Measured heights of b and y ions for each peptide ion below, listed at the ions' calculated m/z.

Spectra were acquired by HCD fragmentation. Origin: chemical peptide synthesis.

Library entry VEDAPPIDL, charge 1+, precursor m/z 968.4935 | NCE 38
132.102 11 y1
229.118 220 b2
247.129 101 y2
344.145 283 b3
360.213 42 y3
457.266 476 y4
554.318 999 y5

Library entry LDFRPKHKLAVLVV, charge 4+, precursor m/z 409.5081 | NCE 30
118.086 730 y1
217.155 66 y2
229.118 89 b2
435.931 137 b11^3
473.626 98 b12^3
511.798 45 b8^2
532.288 85 b4
568.340 122 b9^2
603.859 287 b10^2
653.393 999 b11^2
709.935 710 b12^2
757.436 65 b6
894.494 39 b7

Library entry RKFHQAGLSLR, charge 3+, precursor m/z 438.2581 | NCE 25
175.119 157 y1
285.169 444 b4^2
285.203 26 b2
288.203 42 y2
349.198 609 b5^2
372.722 63 y7^2
375.235 275 y3
384.717 543 b6^2
413.228 109 b7^2
441.251 70 y8^2
469.770 89 b8^2
488.319 104 y4
513.286 126 b9^2
545.341 835 y5
569.331 462 b4
569.828 38 b10^2
578.833 45 y10^2
616.378 999 y6
744.436 251 y7

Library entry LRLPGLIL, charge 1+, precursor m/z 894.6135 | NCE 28
270.192 203 b2
383.277 397 b3
512.344 504 y5
625.428 222 y6
650.435 113 b6
763.519 483 b7
781.529 999 y7

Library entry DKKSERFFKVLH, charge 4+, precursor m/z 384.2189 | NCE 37
156.077 999 y1
184.618 14 y3^2
244.129 20 b2
269.161 251 y2
322.200 3 y5^2
368.229 83 y3
372.224 5 b3
372.704 20 b6^2
388.217 16 y9^3
430.915 6 y10^3
446.238 7 b7^2
459.256 8 b4
473.785 6 y7^2
496.324 19 y4
519.772 9 b8^2
581.822 37 y9^2
583.819 4 b9^2
643.393 4 y5
645.870 6 y10^2
744.400 4 b6

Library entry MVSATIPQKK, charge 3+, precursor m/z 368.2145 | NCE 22
147.113 138 y1
231.116 219 b2
250.663 287 y4^2
275.208 79 y2
357.729 110 y6^2
393.248 53 y7^2
436.764 999 y8^2
490.233 104 b5
500.319 936 y4
613.403 95 y5
714.451 141 y6
785.488 74 y7
872.520 54 y8

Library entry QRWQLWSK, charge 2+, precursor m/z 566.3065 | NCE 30
147.113 471 y1
234.145 999 y2
267.158 11 y4^2
285.167 108 b2
300.156 110 b4^2
356.698 65 b5^2
420.224 402 y3
449.738 95 b6^2
471.246 45 b3
493.254 95 b7^2
502.277 34 y7^2
533.308 138 y4
599.305 336 b4
661.367 31 y5
712.389 987 b5
847.446 95 y6
898.468 742 b6
985.500 325 b7

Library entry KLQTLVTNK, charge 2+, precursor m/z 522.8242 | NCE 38
147.113 597 y1
242.186 289 b2
261.156 738 y2
292.692 30 b5^2
362.203 999 y3
370.245 194 b3
461.272 458 y4
471.293 159 b4
574.356 232 y5
584.377 440 b5
675.404 510 y6
683.445 296 b6
784.493 102 b7
803.462 494 y7
898.536 89 b8
916.546 412 y8

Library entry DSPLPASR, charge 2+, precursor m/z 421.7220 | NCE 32
175.119 90 y1
203.066 43 b2
215.624 106 y4^2
262.151 13 y2
272.166 6 y5^2
300.119 21 b3
320.692 66 y6^2
333.188 28 y3
364.208 3 y7^2
430.241 999 y4
543.325 90 y5
640.378 277 y6